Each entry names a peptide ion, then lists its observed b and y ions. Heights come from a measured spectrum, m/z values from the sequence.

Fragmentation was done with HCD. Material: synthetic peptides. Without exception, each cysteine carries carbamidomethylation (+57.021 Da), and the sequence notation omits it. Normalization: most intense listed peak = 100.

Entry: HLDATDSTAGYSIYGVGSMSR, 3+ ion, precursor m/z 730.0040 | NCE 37
175.119	30	y1
251.150	27	b2
262.151	9	y2
366.177	8	b3
393.191	5	y3
437.214	8	b4
456.707	3	b9^2
480.223	14	y4
485.217	6	b10^2
537.245	55	y5
538.262	20	b5
610.265	4	b12^2
636.313	20	y6
653.289	20	b6
693.335	92	y7
740.321	10	b7
841.369	15	b8
856.398	100	y8
876.399	3	y17^2
912.406	17	b9
969.427	53	b10
969.431	53	y19^2
1056.514	25	y10
1132.491	6	b11
1219.523	12	b12
1276.599	6	y12

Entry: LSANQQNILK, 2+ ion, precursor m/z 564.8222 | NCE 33
147.113	64	y1
201.123	63	b2
260.197	57	y2
272.160	4	b3
372.224	4	y6^2
373.281	15	y3
386.203	9	b4
429.246	15	y7^2
464.764	7	y8^2
487.324	38	y4
508.280	6	y9^2
514.262	6	b5
615.382	47	y5
642.321	4	b6
743.441	42	y6
756.363	12	b7
857.484	85	y7
869.448	11	b8
928.521	100	y8
982.532	1	b9
1015.553	99	y9

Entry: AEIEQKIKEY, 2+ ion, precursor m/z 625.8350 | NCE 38
182.081	25	y1
201.087	100	b2
311.124	3	y2
314.171	15	b3
439.219	37	y3
443.214	9	b4
525.795	3	y8^2
552.303	11	y4
571.272	4	b5
680.398	18	y5
699.367	2	b6
808.456	7	y6
812.451	10	b7
937.499	12	y7
1050.583	5	y8